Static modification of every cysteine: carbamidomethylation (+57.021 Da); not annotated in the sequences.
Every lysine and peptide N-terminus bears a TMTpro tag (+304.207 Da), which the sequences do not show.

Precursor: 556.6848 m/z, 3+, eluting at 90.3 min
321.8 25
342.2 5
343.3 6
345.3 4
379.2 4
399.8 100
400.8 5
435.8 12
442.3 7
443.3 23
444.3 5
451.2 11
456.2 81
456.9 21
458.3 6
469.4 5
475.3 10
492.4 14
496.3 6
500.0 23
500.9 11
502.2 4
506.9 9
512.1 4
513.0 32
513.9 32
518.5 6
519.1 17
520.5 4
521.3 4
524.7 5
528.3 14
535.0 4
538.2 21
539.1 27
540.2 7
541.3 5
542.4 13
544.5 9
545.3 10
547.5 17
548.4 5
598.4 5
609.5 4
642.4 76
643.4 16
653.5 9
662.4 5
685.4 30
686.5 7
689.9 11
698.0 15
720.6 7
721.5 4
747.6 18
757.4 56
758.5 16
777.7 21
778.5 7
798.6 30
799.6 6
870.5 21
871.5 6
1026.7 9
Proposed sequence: LGPLLLDPSLAVR - 99%
Modifications: only the fixed ones
Calculated monoisotopic mass: 1667.0306 Da
Precursor error: +1.2 ppm
Backbone bonds with an ion: 10 of 12
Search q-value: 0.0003
Protein: HEAT repeat-containing protein 3 (HEATR3, Q7Z4Q2)
Precursor neutral mass: 1667.033 Da
Residues the ladder does not order: L1-G2, P3-L4
Fragment assignments: 321.8 = y6 2+, 345.3 = y3, 379.2 = y7 2+, 399.8 = b5 2+, 435.8 = y8 2+, 456.2 = b6 2+, 458.3 = y4, 475.3 = b2, 492.4 = y9 2+, 528.3 = y5-NH3, 544.5 = a3, 545.3 = y5, 642.4 = y6, 643.4 = y6 isotope, 653.5 = b10-H2O 2+, 685.4 = b4, 686.5 = b4 isotope, 698.0 = b11 2+, 747.6 = b12 2+, 757.4 = y7, 758.5 = y7 isotope, 798.6 = b5, 799.6 = b5 isotope, 870.5 = y8, 871.5 = y8 isotope, 1026.7 = b7

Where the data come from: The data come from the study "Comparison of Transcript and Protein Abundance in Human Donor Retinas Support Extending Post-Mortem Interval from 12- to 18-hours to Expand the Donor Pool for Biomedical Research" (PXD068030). Source organism: Homo sapiens. Cleavage enzyme: trypsin. For these measurements the instrument was Orbitrap Eclipse and fragmentation was done by CID. Fragment tolerance: 0.5 m/z.